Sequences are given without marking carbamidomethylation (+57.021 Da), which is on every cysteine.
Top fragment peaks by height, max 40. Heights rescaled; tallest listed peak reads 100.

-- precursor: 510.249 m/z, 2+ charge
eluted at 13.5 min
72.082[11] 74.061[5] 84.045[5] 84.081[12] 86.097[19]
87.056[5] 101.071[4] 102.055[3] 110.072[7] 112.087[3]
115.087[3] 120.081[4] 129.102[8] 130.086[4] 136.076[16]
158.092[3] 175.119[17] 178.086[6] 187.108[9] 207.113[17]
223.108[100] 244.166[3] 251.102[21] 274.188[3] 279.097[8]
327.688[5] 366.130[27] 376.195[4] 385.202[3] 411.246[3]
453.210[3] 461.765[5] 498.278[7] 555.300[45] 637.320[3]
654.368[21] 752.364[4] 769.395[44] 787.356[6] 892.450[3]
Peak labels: [(72.082, "imm(V)"), (110.072, "imm(H)"), (112.087, "imm(R-NH3)"), (136.076, "imm(Y)"), (158.092, "y1-NH3"), (175.119, "y1"), (223.108, "a2"), (251.102, "b2"), (274.188, "y2"), (279.097, "internal YD"), (327.688, "y6 2+"), (366.130, "b3"), (376.195, "y7-H2O 2+"), (385.202, "y7 2+"), (411.246, "y3"), (498.278, "y4"), (555.300, "y5"), (654.368, "y6"), (752.364, "y7-NH3"), (769.395, "y7")]
Possible peptides:
* SYDVGSHVR (confidence 99%)
Calculated monoisotopic mass: 1018.4832 Da | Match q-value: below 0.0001 | Protein: PilZ domain-containing protein (MXAN_4567, Q1D3N8) | Residues: 84-92 | Species: Myxococcus xanthus | Neutral mass: 1018.483 Da | Residues the ladder does not order: S1-Y2

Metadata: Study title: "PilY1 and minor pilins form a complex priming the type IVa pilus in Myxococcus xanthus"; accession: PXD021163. The sample is from Myxococcus xanthus DK 1622. Recorded for this sample: strain: DK1622 derivative. enzyme=trypsin. What were the spectra measured on? Q Exactive.